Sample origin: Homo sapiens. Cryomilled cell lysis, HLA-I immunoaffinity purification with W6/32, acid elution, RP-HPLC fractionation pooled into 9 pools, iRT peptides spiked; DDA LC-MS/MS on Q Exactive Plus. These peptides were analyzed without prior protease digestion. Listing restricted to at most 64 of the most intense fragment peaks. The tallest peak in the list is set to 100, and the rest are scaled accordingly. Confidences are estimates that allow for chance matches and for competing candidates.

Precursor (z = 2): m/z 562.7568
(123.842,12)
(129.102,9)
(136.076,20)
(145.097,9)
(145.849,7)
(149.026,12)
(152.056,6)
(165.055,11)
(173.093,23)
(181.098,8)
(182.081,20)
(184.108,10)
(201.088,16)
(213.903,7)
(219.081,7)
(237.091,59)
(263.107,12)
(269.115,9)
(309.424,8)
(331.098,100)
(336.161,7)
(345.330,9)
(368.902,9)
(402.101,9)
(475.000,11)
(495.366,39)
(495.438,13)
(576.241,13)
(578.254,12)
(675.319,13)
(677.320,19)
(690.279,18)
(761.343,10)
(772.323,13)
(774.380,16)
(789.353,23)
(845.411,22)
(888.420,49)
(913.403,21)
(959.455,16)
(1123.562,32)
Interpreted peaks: y2 +AM(+15.99) 237.091, y3 +V 336.161, y8 913.403, b6 690.279, b7 +V 789.353, b8 +V 888.420, b9 +A 959.455, y2-CH4SO 173.093, y2-H2O 219.081, b7-NH3 772.323, a2 184.108, internal PPDHE 576.241, internal PDHEV 578.254, internal PDHEVV 677.320
Sequences that fit:
#1 NPPDHEVVAM(+15.99)	0.99
Mods: oxidation on M10 | Mass error: +2.0 ppm | Stretches of unproven order: N1-P2, P3-E6